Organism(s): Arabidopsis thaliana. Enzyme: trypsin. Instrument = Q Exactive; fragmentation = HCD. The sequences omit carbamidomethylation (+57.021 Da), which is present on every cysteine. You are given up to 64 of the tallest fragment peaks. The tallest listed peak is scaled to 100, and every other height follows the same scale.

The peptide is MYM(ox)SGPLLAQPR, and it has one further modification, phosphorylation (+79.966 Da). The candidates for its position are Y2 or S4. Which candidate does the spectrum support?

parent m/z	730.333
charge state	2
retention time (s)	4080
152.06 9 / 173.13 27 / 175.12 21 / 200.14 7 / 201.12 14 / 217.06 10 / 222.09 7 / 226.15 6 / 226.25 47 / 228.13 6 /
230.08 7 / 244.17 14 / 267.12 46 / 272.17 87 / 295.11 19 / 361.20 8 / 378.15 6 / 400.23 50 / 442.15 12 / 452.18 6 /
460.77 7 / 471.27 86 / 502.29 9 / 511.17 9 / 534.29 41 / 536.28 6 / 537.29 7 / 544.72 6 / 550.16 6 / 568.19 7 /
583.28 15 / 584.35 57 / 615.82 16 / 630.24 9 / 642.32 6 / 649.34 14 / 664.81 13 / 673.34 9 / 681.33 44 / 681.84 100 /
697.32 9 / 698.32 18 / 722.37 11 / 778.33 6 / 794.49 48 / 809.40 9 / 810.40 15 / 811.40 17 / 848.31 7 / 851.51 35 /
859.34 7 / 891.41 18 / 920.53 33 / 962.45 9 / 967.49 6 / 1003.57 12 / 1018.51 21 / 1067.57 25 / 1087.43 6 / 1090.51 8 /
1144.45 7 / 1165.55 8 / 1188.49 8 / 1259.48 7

So it is S4: MYM(ox)S(ph)GPLLAQPR. ion(s): b2 at 295.11, y10^2+ at 583.28 and y9 at 1018.51 | fits: S4 | does not fit: Y2.

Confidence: high, 90%
What each peak is: y2 (272.17), y4 (471.27), y5 (584.35), y3 (400.23), y7 (794.49), a2 (267.12), prec-H3PO4^2+ (681.33), y10-H3PO4^2+ (534.29), y8 (851.51), y9-H3PO4 (920.53), y10-H3PO4 (1067.57), y9 (1018.51), y1 (175.12), b2 (295.11), prec-CH4SO^2+ (698.32), b8-H3PO4 (891.41), y11-H3PO4^2+ (615.82), y10^2+ (583.28), y11^2+ (664.81), b3 (442.15), b4-H3PO4 (511.17), b9-H3PO4 (962.45), y10 (1165.55), b10-H3PO4 (1090.51), b10 (1188.49), y9-H3PO4^2+ (460.77), b5-H3PO4 (568.19), b3-CH4SO (378.15), b7-H3PO4 (778.33)